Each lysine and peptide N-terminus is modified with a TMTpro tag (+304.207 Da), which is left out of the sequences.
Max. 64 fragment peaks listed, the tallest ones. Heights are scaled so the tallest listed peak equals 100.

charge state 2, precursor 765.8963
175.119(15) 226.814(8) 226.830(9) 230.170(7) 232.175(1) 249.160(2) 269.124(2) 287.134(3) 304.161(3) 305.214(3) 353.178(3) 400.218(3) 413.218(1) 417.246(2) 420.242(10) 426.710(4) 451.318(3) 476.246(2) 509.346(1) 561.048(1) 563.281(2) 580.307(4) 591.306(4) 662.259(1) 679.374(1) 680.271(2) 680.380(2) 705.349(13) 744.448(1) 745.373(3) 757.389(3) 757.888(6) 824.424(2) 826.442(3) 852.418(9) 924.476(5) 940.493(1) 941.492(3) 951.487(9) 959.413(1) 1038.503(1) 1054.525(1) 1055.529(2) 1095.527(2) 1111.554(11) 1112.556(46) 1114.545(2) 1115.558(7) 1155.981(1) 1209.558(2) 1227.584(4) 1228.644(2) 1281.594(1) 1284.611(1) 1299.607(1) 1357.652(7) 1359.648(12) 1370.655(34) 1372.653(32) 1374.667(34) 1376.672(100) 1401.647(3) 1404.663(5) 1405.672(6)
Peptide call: DGNNFVYIER - very high
Modifications: only the fixed ones | Chemical formula: C62[13C]7H104N16[15N]2O21 | Precursor mass error: -1.2 ppm | Backbone bonds with an ion: 9 of 9 | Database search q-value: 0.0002 | Order taken from the database: none
Fragment matches: {"y1": 175.119, "y2": 304.161, "y3": 417.246, "y4": 580.307, "y5": 679.374, "y6": 826.442, "y7": 940.493, "y8": 1054.525, "y9": 1111.554, "b1": 420.242, "b3": 591.306, "b4": 705.349, "b5": 852.418, "b6": 951.487, "b7": 1114.545, "y2-NH3": 287.134, "y3-NH3": 400.218, "y4-NH3": 563.281, "a5": 824.424, "p-NH3 2+": 757.389, "tag ion": 305.214}

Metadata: Proteins were cut into peptides with trypsin. Instrument used: Orbitrap Fusion Lumos.